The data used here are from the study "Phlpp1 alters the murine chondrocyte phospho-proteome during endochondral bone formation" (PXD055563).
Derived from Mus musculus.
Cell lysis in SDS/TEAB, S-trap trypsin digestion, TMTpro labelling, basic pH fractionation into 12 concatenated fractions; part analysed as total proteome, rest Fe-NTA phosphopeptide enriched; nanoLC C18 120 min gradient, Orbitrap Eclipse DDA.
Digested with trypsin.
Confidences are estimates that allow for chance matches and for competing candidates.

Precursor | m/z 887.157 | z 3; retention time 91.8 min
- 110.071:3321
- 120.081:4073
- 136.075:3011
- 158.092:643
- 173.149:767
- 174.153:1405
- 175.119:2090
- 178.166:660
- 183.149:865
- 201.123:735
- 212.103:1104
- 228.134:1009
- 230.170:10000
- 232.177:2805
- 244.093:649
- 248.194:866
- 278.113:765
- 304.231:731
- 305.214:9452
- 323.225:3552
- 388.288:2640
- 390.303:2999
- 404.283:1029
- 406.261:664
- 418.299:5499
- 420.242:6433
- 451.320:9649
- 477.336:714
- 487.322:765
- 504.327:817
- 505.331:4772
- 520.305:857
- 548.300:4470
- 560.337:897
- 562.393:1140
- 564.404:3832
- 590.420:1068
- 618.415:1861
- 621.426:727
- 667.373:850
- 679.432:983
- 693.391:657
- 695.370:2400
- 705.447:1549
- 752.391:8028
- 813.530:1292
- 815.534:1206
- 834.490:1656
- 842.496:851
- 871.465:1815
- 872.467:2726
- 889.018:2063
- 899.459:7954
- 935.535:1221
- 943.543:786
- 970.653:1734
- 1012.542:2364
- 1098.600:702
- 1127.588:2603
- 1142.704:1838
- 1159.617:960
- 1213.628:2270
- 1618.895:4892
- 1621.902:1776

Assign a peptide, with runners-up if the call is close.
1. (tmtpro)-DQFGFINYEVGDSK(tmtpro)K(tmtpro): firm, 99%

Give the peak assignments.
| m/z | ion |
|---|---|
| 120.08 | F immonium |
| 136.08 | Y immonium |
| 305.21 | tag ion |
| 420.24 | b1 |
| 451.32 | y1 |
| 520.31 | a2 |
| 548.30 | b2 |
| 667.37 | a3 |
| 695.37 | b3 |
| 752.39 | b4 |
| 871.47 | a5 |
| 899.46 | b5 |
| 970.65 | y3 |
| 1012.54 | b6 |
| 1142.70 | y5 |

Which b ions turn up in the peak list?
b1, b2, b3, b4, b5 and b6.